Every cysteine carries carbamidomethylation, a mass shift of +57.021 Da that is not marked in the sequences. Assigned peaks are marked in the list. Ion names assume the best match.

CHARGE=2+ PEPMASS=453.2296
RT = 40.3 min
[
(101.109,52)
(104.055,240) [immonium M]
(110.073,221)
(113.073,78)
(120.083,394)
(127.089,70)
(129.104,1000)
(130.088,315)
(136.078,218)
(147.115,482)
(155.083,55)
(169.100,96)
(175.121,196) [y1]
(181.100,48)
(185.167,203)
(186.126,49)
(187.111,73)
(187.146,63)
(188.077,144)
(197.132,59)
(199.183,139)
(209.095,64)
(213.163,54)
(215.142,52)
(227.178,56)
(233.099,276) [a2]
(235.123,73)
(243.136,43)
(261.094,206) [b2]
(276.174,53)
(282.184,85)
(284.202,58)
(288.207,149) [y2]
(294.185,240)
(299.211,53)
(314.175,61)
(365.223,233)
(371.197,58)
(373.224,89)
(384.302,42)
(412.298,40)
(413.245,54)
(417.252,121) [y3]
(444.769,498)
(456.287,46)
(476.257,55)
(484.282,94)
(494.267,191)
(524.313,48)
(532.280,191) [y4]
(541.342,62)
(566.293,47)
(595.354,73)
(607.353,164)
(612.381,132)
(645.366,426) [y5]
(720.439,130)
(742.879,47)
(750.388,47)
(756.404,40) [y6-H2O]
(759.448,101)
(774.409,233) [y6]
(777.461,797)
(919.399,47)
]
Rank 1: MEIDEIR
Probability: 99%
Mods: none
Explained intensity: 21%
Measured neutral mass: 904.445 Da

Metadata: Sample conditions: material: bacterial cells; medium: meat simulation medium; time: exponential growth phase. Peptides were produced with trypsin as the protease. Mass spectrometer Q Exactive HF-X, fragmentation HCD.